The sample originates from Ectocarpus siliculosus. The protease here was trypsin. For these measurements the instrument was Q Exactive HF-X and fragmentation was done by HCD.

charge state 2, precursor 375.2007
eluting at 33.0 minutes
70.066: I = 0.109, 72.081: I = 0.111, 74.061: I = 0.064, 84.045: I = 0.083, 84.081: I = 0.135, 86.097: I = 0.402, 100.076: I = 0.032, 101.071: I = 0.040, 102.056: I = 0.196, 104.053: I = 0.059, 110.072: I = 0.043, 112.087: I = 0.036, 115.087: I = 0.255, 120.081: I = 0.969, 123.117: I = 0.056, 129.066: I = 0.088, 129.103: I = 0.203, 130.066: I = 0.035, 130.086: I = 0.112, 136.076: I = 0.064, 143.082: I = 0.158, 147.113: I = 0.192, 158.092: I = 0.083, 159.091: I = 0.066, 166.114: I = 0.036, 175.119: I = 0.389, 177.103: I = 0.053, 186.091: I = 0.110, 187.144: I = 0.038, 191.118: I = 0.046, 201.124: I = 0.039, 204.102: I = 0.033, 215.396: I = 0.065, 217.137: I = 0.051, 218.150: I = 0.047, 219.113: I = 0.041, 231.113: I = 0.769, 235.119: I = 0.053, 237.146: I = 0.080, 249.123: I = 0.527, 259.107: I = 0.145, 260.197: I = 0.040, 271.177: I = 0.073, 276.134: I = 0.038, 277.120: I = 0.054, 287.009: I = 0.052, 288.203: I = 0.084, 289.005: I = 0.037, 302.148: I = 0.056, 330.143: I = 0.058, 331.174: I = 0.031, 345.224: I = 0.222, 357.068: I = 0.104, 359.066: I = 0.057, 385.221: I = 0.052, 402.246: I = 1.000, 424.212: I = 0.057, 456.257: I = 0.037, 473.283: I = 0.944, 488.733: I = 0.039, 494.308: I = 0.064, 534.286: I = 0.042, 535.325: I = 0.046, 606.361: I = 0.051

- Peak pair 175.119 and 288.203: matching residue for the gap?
  Measured gap 113.084 versus residue mass 113.084: a match to leucine or isoleucine (L/I).

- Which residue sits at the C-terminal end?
  Arginine, R.

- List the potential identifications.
  EFAGGLR
Estimated probability: 99%
Competing matches: none

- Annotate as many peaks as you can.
  402.246 y4, 120.081 imm. F, 473.283 y5, 249.123 a2, 86.097 imm. L/I, 175.119 y1, 345.224 y3, 102.056 a1, 259.107 b2-H2O, 129.066 internal AG, 288.203 y2, 84.045 imm. E-H2O, 158.092 y1-NH3, 237.146 y5²⁺, 271.177 y2-NH3, 330.143 b3-H2O, 277.120 b2, 385.221 y4-NH3, 191.118 internal FA-CO, 219.113 internal FA, 101.071 internal AG-CO, 276.134 internal FAG, 456.257 y5-NH3, 112.087 imm. R-NH3

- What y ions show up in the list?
  y1, y2, y3, y4 and y5.

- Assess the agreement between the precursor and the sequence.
  The expected m/z is 375.2007, making the error +0.1 ppm.

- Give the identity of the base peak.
  For m/z 402.246, the assignment is y4: the last 4 residues (GGLR), charge 1+.